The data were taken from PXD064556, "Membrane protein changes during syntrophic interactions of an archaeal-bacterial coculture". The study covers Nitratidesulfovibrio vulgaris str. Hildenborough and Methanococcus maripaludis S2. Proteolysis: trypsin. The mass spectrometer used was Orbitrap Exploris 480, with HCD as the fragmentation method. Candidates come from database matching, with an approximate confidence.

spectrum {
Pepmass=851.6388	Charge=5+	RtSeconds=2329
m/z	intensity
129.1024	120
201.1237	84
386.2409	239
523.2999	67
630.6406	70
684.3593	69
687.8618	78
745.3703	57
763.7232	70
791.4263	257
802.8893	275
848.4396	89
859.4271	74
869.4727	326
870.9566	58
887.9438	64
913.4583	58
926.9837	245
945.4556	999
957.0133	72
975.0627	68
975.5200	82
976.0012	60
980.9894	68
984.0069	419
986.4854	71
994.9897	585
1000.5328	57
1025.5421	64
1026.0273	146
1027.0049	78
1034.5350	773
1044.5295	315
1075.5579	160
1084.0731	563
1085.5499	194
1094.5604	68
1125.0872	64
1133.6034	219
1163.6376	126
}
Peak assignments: 386.2409 is y4, 523.2999 is y5 +H, 684.3593 is y12 2+, 791.4263 is y14 2+ +TI, 869.4727 is y16 2+ +GV, 926.9837 is y17 2+ +D, 984.0069 is y18 2+ +N, 1034.5350 is y19 2+ +T, 1084.0731 is y20 2+ +V, 1133.6034 is y21 2+ +V, 687.8618 is b13 2+, 745.3703 is b14 2+ +D, 802.8893 is b15 2+ +D, 859.4271 is b16 2+ +L, 887.9438 is b17 2+ +G, 945.4556 is b18 2+ +D, 630.6406 is b18 3+, 994.9897 is b19 2+ +V, 1044.5295 is b20 2+ +V, 129.1024 is y1-H2O, 201.1237 is y2-NH3, 1026.0273 is y19-NH3 2+, 1075.5579 is y20-NH3 2+, 1125.0872 is y21-NH3 2+, 986.4854 is b19-NH3 2+, 1085.5499 is b21-NH3 2+
Match: STLGPKGMDKM(ox)LVDDLGDVVVTNDGVTILREMSVEHPAAK
Confidence: 0.45
Other candidates: STLGPKGM(ox)DKMLVDDLGDVVVTNDGVTILREMSVEHPAAK [0.40]
The doubt is over which residue is modified.
Precursor neutral mass: 4253.158 Da